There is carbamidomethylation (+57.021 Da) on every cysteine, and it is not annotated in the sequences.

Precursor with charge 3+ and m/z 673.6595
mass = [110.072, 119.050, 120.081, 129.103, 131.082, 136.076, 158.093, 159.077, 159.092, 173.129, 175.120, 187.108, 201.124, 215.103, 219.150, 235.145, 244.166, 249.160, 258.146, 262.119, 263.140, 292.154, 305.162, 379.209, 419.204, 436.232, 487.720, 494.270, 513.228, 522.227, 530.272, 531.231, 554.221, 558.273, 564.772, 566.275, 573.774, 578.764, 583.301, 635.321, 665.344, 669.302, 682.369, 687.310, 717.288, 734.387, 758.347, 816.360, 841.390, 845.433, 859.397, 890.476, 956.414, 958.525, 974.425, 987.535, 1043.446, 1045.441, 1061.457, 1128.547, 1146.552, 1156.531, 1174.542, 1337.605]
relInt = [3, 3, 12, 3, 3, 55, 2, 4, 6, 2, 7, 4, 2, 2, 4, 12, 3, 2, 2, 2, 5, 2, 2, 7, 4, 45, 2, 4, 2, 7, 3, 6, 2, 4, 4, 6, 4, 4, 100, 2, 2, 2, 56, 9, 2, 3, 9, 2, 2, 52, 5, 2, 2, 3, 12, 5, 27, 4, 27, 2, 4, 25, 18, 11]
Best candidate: SAVYHEATDSLYVFGGFR
Certainty: almost certain
Alternative assignments: -
Modifications: none; Formula: C93H131N23O28; Error: +1.6 ppm; Protein's organism: Homo sapiens
Assigned peaks: {"583.301": "y5", "682.369": "y6", "136.076": "Imm-Y", "845.433": "y7", "436.232": "y4", "1043.446": "b10-H2O", "1061.457": "b10", "1156.531": "b11-H2O", "1174.542": "b11", "120.081": "Imm-F", "235.145": "int VY-CO", "974.425": "b9", "1337.605": "b12", "687.310": "b6", "758.347": "b7", "175.120": "y1", "379.209": "y3", "522.227": "b10-H2O++", "531.231": "b10++", "566.275": "y5-NH3", "263.140": "int VY", "859.397": "b8", "419.204": "y4-NH3", "558.273": "b5", "578.764": "b11-H2O++", "1146.552": "a11", "159.077": "b2", "530.272": "a5", "958.525": "y8", "131.082": "a2", "110.072": "Imm-H", "258.146": "b3", "173.129": "int SL-CO", "292.154": "y5++", "841.390": "b8-H2O", "305.162": "y2-NH3", "201.124": "int SL", "956.414": "b9-H2O", "158.093": "y1-NH3", "487.720": "b9++", "669.302": "b12++", "262.119": "int FGG", "665.344": "y6-NH3"}

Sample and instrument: The sample is from Homo sapiens. Ions fragmented via HCD.